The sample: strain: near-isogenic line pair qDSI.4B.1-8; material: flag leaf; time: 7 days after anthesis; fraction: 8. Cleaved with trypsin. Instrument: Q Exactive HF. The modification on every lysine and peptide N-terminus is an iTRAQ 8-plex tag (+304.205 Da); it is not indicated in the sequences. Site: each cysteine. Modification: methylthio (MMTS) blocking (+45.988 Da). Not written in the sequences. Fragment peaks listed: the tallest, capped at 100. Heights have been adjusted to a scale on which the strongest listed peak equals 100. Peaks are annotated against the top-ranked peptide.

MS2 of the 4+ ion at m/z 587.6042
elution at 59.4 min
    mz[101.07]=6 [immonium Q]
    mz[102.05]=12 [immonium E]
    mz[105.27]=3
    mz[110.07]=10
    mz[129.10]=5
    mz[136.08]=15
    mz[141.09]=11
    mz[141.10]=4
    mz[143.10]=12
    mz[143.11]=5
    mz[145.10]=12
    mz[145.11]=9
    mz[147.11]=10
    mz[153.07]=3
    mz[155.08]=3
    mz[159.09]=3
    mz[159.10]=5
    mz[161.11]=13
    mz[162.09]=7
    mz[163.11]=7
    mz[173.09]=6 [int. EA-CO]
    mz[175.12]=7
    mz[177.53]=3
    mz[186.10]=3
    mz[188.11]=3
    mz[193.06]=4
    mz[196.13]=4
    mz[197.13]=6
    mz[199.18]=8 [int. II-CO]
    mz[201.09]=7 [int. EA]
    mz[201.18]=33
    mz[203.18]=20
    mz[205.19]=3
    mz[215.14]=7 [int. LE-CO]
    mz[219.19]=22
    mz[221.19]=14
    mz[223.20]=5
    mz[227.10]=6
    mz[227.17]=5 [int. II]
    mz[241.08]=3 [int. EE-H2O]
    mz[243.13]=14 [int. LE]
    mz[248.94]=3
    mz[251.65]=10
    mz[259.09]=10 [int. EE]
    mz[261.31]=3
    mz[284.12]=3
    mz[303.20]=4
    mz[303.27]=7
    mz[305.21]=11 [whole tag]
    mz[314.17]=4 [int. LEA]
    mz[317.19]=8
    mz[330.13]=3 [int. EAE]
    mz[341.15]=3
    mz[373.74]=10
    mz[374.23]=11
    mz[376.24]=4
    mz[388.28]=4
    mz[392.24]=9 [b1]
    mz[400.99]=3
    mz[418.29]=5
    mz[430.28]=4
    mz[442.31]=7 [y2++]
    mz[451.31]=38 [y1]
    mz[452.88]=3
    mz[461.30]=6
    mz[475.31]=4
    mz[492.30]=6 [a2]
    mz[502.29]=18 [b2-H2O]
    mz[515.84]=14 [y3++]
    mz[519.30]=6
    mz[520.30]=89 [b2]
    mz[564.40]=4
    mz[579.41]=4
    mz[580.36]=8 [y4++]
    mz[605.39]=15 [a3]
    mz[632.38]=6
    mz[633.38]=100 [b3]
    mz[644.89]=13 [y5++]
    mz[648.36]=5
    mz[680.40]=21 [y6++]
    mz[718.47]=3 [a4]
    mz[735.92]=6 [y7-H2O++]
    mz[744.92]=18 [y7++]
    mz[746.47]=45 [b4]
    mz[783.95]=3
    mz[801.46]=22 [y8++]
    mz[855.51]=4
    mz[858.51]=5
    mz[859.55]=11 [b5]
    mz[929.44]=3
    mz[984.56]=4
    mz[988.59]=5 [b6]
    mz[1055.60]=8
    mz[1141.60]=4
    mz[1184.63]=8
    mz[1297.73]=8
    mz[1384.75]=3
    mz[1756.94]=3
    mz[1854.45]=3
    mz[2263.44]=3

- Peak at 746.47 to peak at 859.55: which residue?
  The match is leucine or isoleucine (L/I): gap 113.08, residue mass 113.08.

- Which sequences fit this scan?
  1) SQIILEAEEFKK - 99%

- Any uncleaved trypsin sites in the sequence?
  1, namely after K11.

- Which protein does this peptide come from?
  Clathrin light chain (A0A140IJX4), residues 129 to 140; it is shared, with other genes numbering 3.

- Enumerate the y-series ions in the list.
  y1, y2, y3, y4, y5, y6, y7 and y8.

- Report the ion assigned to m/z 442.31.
  The signal at m/z 442.31 is annotated y2++: the last 2 residues (KK), charge 2+.